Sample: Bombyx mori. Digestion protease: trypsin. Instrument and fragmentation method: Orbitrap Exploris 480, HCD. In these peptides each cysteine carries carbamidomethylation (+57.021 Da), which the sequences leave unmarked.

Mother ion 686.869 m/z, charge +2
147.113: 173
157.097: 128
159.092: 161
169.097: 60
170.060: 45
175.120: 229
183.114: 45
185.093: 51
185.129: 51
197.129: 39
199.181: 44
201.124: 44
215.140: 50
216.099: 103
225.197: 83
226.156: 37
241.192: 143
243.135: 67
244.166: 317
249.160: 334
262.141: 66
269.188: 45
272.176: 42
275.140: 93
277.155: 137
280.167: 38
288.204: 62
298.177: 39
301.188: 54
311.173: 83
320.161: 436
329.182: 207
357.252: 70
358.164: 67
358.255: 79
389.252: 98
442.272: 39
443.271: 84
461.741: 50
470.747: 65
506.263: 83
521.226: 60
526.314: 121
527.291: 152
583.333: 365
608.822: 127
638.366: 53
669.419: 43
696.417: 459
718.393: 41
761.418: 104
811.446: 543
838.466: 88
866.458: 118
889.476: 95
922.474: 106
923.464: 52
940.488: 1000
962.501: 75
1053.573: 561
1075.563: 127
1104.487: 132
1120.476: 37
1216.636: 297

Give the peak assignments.
175.120: y1; 288.204: y2; 389.252: y3; 526.314: y4; 583.333: y5; 696.417: y6; 811.446: y7; 940.488: y8; 470.747: y8²⁺; 1053.573: y9; 527.291: y9²⁺; 1216.636: y10; 608.822: y10²⁺; 157.097: b2; 320.161: b3; 922.474: y8-H2O; 923.464: y8-NH3; 461.741: y8-H2O²⁺; 197.129: int(TL-H2O); 215.140: int(TL); 243.135: int(LE); 249.160: int(YL-CO); 277.155: int(YL); 358.164: int(LED); 521.226: int(YLED)

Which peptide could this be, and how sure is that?
1. GVYLEDLGHTLR, 99%

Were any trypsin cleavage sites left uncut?
It has none.

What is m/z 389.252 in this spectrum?
The m/z 389.252 peak is y3, meaning the last 3 residues (TLR), charge 1+.

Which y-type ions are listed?
y1, y2, y3, y4, y5, y6, y7, y8, y9 and y10.